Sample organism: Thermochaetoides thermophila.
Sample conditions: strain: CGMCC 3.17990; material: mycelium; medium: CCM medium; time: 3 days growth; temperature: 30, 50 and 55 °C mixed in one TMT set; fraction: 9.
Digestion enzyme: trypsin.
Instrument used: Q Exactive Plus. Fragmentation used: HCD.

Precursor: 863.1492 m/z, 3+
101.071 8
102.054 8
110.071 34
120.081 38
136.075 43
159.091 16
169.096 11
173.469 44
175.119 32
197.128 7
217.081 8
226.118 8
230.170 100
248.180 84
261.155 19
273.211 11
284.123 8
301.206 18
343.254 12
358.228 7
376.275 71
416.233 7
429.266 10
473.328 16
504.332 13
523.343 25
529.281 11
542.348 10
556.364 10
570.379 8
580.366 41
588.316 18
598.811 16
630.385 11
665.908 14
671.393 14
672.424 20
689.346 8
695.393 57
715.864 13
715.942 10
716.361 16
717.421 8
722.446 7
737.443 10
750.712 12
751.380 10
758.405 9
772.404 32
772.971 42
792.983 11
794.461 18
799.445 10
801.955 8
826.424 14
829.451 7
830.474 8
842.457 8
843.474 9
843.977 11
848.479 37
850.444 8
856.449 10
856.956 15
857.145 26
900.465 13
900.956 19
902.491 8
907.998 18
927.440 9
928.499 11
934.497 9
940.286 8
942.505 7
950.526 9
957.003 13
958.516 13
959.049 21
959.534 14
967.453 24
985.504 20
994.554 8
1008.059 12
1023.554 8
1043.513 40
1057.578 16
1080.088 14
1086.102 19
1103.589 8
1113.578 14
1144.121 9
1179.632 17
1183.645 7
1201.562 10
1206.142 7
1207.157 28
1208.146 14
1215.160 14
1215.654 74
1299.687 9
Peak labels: 101.071 is imm Q, 102.054 is imm E, 175.119 is y1, 230.170 is intact tag, 273.211 is a1, 301.206 is b1, 429.266 is b2, 542.348 is b3, 630.385 is y9 2+, 671.393 is b4, 737.443 is y11 2+, 772.971 is y12 2+, 799.445 is b5, 830.474 is y13 2+, 843.474 is b11 2+, 843.977 is b11 2+ iso1, 857.145 is prec-H2O 3+, 902.491 is y8, 907.998 is b12 2+, 928.499 is b6, 950.526 is y15-NH3 2+, 958.516 is b13 2+, 1008.059 is b14 2+, 1023.554 is y16 2+, 1043.513 is b7, 1057.578 is b15 2+, 1080.088 is y17 2+, 1086.102 is b16 2+, 1144.121 is y18 2+, 1207.157 is b18 2+
Shortlist:
1. [TMT6plex]-AQLEQEN[Deamidated]ATLK[TMT6plex]ETVVGLER (confidence 0.99)
Modified residues: a TMT 6/10/11-plex tag on the N-terminus, deamidation on N7 and a TMT 6/10/11-plex tag on K11
Molecular formula: C106[13C]8H193N27[15N]2O38
Cleavages seen: 16 of 18
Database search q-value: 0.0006
Protein's organism: Chaetomium thermophilum